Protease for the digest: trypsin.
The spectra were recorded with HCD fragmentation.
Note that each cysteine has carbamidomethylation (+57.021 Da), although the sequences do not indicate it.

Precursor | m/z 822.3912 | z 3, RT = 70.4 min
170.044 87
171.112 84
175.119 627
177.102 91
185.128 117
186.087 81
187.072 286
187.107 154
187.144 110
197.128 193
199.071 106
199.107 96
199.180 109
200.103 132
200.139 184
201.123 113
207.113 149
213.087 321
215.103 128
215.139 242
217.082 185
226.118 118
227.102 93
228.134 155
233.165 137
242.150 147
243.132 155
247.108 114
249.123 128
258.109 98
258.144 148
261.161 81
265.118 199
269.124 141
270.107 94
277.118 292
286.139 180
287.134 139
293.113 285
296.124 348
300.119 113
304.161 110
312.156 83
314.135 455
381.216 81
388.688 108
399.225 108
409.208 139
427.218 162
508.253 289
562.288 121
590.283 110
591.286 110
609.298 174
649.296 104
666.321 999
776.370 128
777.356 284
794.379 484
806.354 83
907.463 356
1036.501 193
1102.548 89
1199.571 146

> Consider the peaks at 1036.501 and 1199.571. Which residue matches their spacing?
The two peaks differ by 163.070; this matches tyrosine (Y), residue mass 163.063.

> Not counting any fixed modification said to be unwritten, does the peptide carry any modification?
No.

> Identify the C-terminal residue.
Residue: arginine (R).

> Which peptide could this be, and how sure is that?
LAPDTLYSEFEYELQGTGFER, 99%

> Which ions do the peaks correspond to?
175.119 (y1), 185.128 (b2), 226.118 (y3++), 287.134 (y2-NH3), 296.124 (int PDT-H2O), 304.161 (y2), 314.135 (int PDT), 388.688 (y7-H2O++), 427.218 (int PDTL), 508.253 (y4), 590.283 (int PDTLY), 591.286 (y5-H2O), 609.298 (y5), 649.296 (y6-NH3), 666.321 (y6), 776.370 (y7-H2O), 777.356 (y7-NH3), 794.379 (y7), 907.463 (y8), 1036.501 (y9), 1199.571 (y10)

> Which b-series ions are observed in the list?
b2.

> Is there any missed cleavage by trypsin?
No missed sites.

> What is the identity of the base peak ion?
The ion at m/z 666.321 is y6, corresponding to the last 6 residues (GTGFER), charge 1+.